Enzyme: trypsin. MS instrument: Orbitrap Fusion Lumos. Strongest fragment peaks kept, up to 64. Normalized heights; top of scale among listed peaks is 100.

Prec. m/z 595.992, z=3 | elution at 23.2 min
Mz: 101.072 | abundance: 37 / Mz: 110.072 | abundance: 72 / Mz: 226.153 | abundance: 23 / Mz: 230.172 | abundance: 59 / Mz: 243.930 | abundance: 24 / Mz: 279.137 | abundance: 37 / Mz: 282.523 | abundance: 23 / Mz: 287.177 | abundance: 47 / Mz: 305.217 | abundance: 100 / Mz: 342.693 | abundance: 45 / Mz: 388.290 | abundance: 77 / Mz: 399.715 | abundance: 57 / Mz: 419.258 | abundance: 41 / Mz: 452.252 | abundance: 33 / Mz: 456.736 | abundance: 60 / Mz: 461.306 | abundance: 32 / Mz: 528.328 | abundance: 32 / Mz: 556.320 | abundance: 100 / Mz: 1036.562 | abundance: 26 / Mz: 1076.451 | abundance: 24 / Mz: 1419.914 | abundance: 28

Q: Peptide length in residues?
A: Residues: 10.

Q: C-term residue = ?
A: The residue is tyrosine (Y).

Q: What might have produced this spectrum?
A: [+304.2071]-GGHQNNYK[+304.2071]PY, probability 0.99

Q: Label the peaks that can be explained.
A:
imm(Q)	101.072
imm(H)	110.072
y2	279.137
tag ion	305.217
b4 2+	342.693
b5 2+	399.715
b2	419.258
b6 2+	456.736
a3	528.328
b3	556.320